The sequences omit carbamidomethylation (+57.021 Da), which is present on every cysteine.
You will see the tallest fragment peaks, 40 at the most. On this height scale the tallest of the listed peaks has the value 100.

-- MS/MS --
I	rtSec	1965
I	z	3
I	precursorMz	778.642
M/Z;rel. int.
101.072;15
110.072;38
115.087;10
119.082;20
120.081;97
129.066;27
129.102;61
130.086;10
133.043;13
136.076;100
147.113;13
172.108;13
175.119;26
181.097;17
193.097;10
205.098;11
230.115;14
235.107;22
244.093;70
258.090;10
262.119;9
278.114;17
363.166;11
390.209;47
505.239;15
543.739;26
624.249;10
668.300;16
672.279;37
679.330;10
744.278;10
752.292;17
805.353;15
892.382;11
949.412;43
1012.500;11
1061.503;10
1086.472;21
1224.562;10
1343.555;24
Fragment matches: y1 175.119, y4 390.209, y5 505.239, y6 668.300, y7 805.353, y8 892.382, y9 949.412, y10 1086.472, y10^2+ 543.739, y12 1343.555, y12^2+ 672.279, y13^2+ 752.292, b2 129.066, b3 244.093, a2 101.072, internal FG 205.098, internal CP 258.090, internal FGG 262.119, internal GGY 278.114, immonium H 110.072, immonium F 120.081, immonium C(cam) 133.043, immonium Y 136.076
Suggested sequence: AGDFGGYYCPCHGSHYDASGR
Reliability: near certain, 99%
Mods: only the fixed ones
Elemental formula: C99H132N30O33S2
Theoretical neutral mass: 2332.9014 Da
Order not fixed by the main ion series: A1-G2, F4-Y8, P10-C11, A18-G20

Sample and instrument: Source species: Homo sapiens. Experimental condition: material: peripheral blood mononuclear cells; treatment: untreated control; extract: nuclear proteins; method: Q Exactive LC-MS/MS. The data were collected using HCD fragmentation.